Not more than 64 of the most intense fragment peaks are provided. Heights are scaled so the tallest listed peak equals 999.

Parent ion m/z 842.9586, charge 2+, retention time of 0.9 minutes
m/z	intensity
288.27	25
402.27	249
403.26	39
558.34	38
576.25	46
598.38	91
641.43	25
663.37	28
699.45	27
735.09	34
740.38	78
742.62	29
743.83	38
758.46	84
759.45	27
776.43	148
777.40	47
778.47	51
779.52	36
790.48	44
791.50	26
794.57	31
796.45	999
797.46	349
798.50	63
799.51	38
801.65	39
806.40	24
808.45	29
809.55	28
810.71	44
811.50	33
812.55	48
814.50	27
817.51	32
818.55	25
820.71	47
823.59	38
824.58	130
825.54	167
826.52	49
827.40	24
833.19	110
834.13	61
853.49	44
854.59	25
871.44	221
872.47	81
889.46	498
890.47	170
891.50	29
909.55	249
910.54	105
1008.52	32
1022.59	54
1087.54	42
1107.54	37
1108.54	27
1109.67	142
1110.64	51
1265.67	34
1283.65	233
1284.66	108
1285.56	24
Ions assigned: 796.45 y(8)+, 889.46 b(8)+, 797.46 y(8)+ 13C, 402.27 y(4)+, 909.55 y(9)+, 1283.65 b(12)+, 871.44 b(8)-H2O+, 890.47 b(8)+ 13C, 776.43 b(7)+, 1109.67 y(11)+, 1284.66 b(12)+ 13C, 910.54 y(9)+ 13C, 598.38 y(6)+, 758.46 b(7)-H2O+, 872.47 b(8)-H2O+ 13C, 1022.59 y(10)+, 778.47 y(8)-H2O+, 1110.64 y(11)+ 13C, 777.40 b(7)+ 13C, 576.25 b(5)+, 1087.54 b(10)+, 403.26 y(4)+ 13C, 558.34 b(5)-H2O+, 1265.67 b(12)-H2O+, 663.37 b(6)+, 759.45 b(7)-H2O+ 13C, 699.45 y(7)+
Call: VVM(+15.99)TESLLPTPVPASK
ID confidence: 0.99
Elemental formula: C75H129N17O24S; Calculated mass: 1683.9117 Da; Precursor error: -5.4 ppm; Matched intensity: 72%; Bond coverage: 7 of 15; Order not fixed by the main ion series: V1-E5, P11-V12, P13-K16

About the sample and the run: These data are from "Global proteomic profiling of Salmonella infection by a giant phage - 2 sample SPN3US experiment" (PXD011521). Digestion was done with trypsin. The instrument used was LTQ Orbitrap Velos. Expect fragment mass errors of up to 0.5 m/z.